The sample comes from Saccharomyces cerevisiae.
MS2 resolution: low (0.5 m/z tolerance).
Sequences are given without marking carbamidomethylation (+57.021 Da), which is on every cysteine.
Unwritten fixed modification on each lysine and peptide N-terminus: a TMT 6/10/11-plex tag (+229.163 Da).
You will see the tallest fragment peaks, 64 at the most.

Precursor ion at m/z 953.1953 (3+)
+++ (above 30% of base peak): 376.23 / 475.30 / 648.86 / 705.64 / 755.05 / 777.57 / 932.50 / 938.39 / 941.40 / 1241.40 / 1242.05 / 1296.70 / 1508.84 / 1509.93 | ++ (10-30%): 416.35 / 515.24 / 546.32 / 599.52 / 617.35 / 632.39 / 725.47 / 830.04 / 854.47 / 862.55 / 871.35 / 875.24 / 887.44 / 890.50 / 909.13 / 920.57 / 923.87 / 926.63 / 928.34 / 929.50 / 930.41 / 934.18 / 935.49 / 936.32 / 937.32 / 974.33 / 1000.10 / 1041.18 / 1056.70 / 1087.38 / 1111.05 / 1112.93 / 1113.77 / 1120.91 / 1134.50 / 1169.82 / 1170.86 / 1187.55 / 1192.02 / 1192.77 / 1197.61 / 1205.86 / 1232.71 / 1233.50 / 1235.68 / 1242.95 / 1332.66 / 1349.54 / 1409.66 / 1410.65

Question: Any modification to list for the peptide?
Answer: No, none to report.

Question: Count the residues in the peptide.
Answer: The peptide is 22 residues long.

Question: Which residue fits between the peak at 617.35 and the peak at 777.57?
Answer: Observed 160.22, residue mass 160.03, matched to cysteine (C) with carbamidomethylation.

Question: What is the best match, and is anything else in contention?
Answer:
#1 VAQQVVDEVVLVNTDEICAAVK, 0.99

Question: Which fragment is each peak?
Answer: 376.23 = y1, 475.30 = y2, 546.32 = y3, 617.35 = y4, 648.86 = b10^2+, 705.64 = b11^2+, 755.05 = b12^2+, 777.57 = y5, 854.47 = b6, 862.55 = b14^2+, 890.50 = y6, 1041.18 = b17^2+, 1120.91 = b18^2+, 1134.50 = y8, 1192.02 = b20^2+, 1197.61 = b9, 1232.71 = b21-H2O^2+, 1235.68 = y9, 1241.40 = b21^2+, 1296.70 = b10, 1332.66 = y10-NH3, 1349.54 = y10, 1409.66 = b11, 1410.65 = b11 isotope, 1508.84 = b12, 1509.93 = b12 isotope

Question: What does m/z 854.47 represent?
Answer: Identity of m/z 854.47: b6 - the first 6 residues (VAQQVV), charge 1+.

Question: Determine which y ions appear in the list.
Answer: y1, y2, y3, y4, y5, y6, y8, y9 and y10.

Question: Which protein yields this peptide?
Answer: Threonine dehydratase, mitochondrial (ILV1, P00927), residues 304 to 325.